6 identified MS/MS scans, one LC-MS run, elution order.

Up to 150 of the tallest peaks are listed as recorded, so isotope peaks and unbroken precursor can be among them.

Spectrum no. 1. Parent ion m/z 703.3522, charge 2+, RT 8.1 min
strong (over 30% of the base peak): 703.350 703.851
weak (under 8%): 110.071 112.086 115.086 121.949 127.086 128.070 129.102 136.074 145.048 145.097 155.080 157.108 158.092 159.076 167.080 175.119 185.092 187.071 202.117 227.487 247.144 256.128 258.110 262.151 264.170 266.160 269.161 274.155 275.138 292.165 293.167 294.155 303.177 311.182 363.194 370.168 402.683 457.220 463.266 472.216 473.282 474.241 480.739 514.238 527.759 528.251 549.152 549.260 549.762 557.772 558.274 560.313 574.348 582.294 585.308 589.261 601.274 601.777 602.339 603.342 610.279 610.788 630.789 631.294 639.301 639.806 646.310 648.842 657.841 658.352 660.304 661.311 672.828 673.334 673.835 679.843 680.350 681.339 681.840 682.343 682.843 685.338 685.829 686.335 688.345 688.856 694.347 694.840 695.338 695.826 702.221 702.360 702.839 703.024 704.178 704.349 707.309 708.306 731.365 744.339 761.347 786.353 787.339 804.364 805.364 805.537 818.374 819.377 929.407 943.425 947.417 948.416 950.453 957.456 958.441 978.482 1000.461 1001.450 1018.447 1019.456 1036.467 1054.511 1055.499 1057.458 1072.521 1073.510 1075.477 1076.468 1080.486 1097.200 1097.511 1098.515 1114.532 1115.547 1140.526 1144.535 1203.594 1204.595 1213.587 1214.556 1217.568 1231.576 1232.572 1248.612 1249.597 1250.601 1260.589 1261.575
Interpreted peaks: 175.119 (y1); 262.151 (y2); 363.194 (y3); 707.309 (y6); 804.364 (y7); 402.683 (y7^2); 480.739 (y8^2); 1114.532 (y10); 557.772 (y10^2); 639.301 (y11^2); 292.165 (b2); 602.339 (b5); 1144.535 (b10); 1231.576 (b11); 157.108 (y1-18); 158.092 (y1-17); 786.353 (y7-18); 787.339 (y7-17); 943.425 (y8-17); 472.216 (y8-17^2); 1000.461 (y9-17); 1097.511 (y10-17); 549.260 (y10-17^2); 1260.589 (y11-17); 630.789 (y11-17^2); 274.155 (b2-18); 275.138 (b2-17); 585.308 (b5-17); 1213.587 (b11-18); 1214.556 (b11-17); 264.170 (a2); 1203.594 (a11); 694.347 (prec-18^2); 694.840 (prec-17^2); 703.350 (prec^2); 127.086 (int(PG-28)); 155.080 (int(PG)); 167.080 (int(PS-18)); 185.092 (int(PS)); 311.182 (int(PGR)); 474.241 (int(YPGR)); 112.086 (Imm-R-17); 136.074 (Imm-Y); 293.167 (b2 13C); 549.762 (y10-17^2 13C); 558.274 (y10^2 13C); 603.342 (b5 13C); 631.294 (y11-17^2 13C); 639.806 (y11^2 13C); 695.338 (prec-17^2 13C); 703.851 (prec^2 13C); 704.349 (prec^2 13C2); 708.306 (y6 13C); 805.364 (y7 13C); 1098.515 (y10-17 13C); 1204.595 (a11 13C); 1232.572 (b11 13C)
Suggested sequence: KYPGRPPSC(cam)TSR (99%)
Bonds covered: 8 of 11
Neutral mass: 1404.690 Da

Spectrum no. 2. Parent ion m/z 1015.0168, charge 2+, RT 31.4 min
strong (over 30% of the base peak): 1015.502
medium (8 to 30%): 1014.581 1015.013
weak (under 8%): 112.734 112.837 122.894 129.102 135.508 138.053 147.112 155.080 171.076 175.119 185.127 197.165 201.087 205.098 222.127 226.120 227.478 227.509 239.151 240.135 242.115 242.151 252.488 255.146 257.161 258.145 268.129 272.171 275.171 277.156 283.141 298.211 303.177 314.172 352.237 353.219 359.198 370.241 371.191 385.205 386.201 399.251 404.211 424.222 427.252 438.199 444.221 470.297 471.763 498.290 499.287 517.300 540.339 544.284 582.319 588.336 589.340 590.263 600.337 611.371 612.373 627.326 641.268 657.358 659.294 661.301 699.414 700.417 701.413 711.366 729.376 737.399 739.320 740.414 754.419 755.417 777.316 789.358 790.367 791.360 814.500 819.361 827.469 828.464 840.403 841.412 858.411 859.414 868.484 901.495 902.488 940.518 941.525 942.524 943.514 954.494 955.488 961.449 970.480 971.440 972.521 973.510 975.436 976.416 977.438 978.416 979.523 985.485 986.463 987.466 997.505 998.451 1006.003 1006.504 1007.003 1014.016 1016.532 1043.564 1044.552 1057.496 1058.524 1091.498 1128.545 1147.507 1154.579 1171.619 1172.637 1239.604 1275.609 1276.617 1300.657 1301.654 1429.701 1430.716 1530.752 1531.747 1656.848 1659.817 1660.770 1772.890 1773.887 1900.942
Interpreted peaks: 175.119 (y1); 272.171 (y2); 359.198 (y3); 544.284 (y6); 657.358 (y7); 754.419 (y8); 901.495 (y9); 972.521 (y10); 1043.564 (y11); 1171.619 (y12); 1300.657 (y13); 1429.701 (y14); 1530.752 (y15); 1659.817 (y16); 1772.890 (y17); 1900.942 (y18); 257.161 (b2); 370.241 (b3); 499.287 (b4); 600.337 (b5); 729.376 (b6); 858.411 (b7); 986.463 (b8); 1057.496 (b9); 1128.545 (b10); 1275.609 (b11); 255.146 (y2-17); 737.399 (y8-17); 954.494 (y10-18); 955.488 (y10-17); 1154.579 (y12-17); 239.151 (b2-18); 240.135 (b2-17); 352.237 (b3-18); 353.219 (b3-17); 582.319 (b5-18); 711.366 (b6-18); 840.403 (b7-18); 1006.003 (prec-18^2); 1006.504 (prec-17^2); 1015.013 (prec^2); 242.151 (int(QL)); 371.191 (int(QLE)); 755.417 (y8 13C); 841.412 (b7-18 13C); 859.414 (b7 13C); 987.466 (b8 13C); 1007.003 (prec-17^2 13C); 1276.617 (b11 13C); 1301.654 (y13 13C); 1430.716 (y14 13C); 1531.747 (y15 13C); 1773.887 (y17 13C)
Suggested sequence: KQLETEEQAAFPLGGASPR (99%)
Bonds covered: 16 of 18
Neutral mass: 2028.019 Da

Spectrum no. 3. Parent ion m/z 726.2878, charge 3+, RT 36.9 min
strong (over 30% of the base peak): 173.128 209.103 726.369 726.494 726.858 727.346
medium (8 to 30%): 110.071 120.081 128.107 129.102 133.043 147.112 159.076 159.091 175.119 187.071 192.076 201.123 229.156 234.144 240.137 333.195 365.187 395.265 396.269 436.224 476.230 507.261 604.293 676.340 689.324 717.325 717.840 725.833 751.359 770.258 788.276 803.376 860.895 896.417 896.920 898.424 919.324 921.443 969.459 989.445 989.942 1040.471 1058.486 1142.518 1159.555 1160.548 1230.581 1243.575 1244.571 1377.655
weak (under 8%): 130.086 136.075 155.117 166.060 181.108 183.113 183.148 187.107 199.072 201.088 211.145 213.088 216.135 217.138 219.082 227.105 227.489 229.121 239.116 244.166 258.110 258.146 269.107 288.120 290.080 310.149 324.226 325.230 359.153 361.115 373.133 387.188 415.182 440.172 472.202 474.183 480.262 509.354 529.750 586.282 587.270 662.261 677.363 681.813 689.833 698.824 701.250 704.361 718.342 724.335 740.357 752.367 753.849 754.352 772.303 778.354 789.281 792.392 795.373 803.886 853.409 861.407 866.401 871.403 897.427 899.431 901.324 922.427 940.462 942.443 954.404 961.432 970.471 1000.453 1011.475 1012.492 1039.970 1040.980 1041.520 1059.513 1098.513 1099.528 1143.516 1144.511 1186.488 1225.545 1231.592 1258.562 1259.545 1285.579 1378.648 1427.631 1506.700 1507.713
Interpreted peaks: 147.112 (y1); 476.230 (y4); 604.293 (y5); 751.359 (y6); 898.424 (y7); 969.459 (y8); 1098.513 (y9); 1258.562 (y10); 269.107 (b2); 440.172 (b4); 701.250 (b6); 788.276 (b7); 919.324 (b8); 129.102 (y1-18); 130.086 (y1-17); 258.146 (y2-18); 387.188 (y3-18); 586.282 (y5-18); 587.270 (y5-17); 770.258 (b7-18); 901.324 (b8-18); 361.115 (int(C(cam)EA)); 110.071 (Imm-H); 120.081 (Imm-F); 133.043 (Imm-C(cam)); 752.367 (y6 13C); 789.281 (b7 13C); 899.431 (y7 13C)
Suggested sequence: MHGNTC(cam)SMC(cam)EAFFQAEEK (99%)
Bonds covered: 12 of 17
Neutral mass: 2175.842 Da
Another precursor seems to contribute: AHTMTDDVTFWK (2+, m/z 726.34): 209.103 (b2); 310.149 (b3); 480.262 (y3); 1011.475 (y8); 1142.518 (y9)

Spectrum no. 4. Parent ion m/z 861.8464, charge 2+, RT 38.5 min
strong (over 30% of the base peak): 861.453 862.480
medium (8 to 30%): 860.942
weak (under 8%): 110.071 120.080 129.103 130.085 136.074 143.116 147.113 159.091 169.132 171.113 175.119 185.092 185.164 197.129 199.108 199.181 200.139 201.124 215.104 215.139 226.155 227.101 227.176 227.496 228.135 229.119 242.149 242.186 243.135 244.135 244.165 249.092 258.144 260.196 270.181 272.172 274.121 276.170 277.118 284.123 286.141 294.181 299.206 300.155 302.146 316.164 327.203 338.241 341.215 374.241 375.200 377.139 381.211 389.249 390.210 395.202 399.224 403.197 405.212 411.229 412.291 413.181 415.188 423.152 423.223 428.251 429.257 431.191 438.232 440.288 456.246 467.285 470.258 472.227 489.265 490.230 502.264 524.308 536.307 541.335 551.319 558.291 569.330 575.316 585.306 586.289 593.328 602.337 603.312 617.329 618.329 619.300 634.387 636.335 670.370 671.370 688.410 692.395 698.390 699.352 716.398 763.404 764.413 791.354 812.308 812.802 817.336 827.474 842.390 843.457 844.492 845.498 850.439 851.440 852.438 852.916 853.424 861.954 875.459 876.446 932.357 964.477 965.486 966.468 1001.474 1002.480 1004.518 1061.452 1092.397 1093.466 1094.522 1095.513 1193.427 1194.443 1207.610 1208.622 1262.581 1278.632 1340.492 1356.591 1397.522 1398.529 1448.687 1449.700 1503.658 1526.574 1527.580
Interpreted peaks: 175.119 (y1); 395.202 (y3); 817.336 (y6); 932.357 (y7); 1092.397 (y8); 1193.427 (y9); 1340.492 (y10); 1397.522 (y11); 1526.574 (y12); 812.308 (y13^2); 197.129 (b2); 791.354 (b7); 169.132 (a2); 120.080 (Imm-F); 136.074 (Imm-Y); 1398.529 (y11 13C); 1527.580 (y12 13C)
Suggested sequence: VPEGFTC(cam)DC(cam)FDGYR (90%)
Bonds covered: 10 of 13
Neutral mass: 1721.678 Da

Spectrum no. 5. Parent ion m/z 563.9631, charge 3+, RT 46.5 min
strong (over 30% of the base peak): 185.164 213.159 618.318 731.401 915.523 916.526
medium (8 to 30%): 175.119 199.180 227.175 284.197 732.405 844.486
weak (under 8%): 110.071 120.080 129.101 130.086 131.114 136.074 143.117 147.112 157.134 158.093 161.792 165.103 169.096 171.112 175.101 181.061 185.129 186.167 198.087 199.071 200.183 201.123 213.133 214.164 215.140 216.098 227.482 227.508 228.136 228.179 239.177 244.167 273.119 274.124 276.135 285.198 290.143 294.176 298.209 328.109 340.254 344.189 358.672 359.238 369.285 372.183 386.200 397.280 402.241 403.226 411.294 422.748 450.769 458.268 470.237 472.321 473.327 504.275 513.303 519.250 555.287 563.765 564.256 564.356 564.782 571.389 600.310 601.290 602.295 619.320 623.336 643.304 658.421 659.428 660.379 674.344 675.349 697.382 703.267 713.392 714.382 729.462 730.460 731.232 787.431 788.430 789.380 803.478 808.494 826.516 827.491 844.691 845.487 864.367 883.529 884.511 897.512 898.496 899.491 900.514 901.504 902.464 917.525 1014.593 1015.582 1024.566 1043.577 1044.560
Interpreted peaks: 175.119 (y1); 359.238 (y3); 472.321 (y4); 571.389 (y5); 658.421 (y6); 729.462 (y7); 826.516 (y8); 883.529 (y9); 1043.577 (y10); 216.098 (b2); 273.119 (b3); 372.183 (b4); 519.250 (b5); 864.367 (b8); 158.093 (y1-17); 808.494 (y8-18); 198.087 (b2-18); 199.071 (b2-17); 344.189 (a4); 120.080 (Imm-F); 274.124 (b3 13C); 473.327 (y4 13C); 659.428 (y6 13C); 730.460 (y7 13C)
Suggested sequence: SQGVFQC(cam)GPASVIAIR (90%)
Bonds covered: 13 of 15
Neutral mass: 1688.867 Da

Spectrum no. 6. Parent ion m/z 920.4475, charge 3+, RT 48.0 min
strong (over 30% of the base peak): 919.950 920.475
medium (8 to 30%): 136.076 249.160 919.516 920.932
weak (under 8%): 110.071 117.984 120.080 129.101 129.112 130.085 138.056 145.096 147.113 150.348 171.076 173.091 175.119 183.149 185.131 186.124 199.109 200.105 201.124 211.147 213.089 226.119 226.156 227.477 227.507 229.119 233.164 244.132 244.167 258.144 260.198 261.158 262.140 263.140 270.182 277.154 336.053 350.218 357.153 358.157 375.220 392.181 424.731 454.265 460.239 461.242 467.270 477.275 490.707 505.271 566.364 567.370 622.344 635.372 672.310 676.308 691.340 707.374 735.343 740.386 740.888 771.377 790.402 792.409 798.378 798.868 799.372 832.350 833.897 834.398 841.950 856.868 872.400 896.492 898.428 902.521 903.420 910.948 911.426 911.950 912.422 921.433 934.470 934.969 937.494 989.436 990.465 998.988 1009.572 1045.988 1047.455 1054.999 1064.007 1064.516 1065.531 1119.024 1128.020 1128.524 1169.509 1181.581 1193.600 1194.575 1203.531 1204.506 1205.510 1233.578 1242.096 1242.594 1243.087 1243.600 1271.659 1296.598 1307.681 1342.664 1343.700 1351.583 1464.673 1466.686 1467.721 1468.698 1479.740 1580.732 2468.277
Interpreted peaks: 147.113 (y1); 260.198 (y2); 896.492 (y8); 1009.572 (y9); 1271.659 (y11); 740.386 (y13^2); 934.470 (y17^2); 998.988 (y18^2); 1128.020 (y20^2); 1242.096 (y22^2); 277.154 (b2); 392.181 (b3); 505.271 (b4); 129.101 (y1-18); 130.085 (y1-17); 990.465 (y18-17^2); 1054.999 (y19-17^2); 1119.024 (y20-18^2); 1233.578 (y22-17^2); 249.160 (a2); 110.071 (Imm-H); 120.080 (Imm-F); 136.076 (Imm-Y); 740.888 (y13^2 13C); 934.969 (y17^2 13C); 1128.524 (y20^2 13C); 1242.594 (y22^2 13C); 1243.087 (y22^2 13C2)
Suggested sequence: YLDLEEEADTTHAFDLGQNHSILK (90%)
Bonds covered: 11 of 23
Neutral mass: 2758.321 Da

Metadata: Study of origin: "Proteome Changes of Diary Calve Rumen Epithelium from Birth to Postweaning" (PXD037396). The sample was prepared from Bos taurus. Sample conditions: strain: Holstein; material: rumen epithelium. Digestion: trypsin. Instrument: Q Exactive HF; fragmentation: HCD.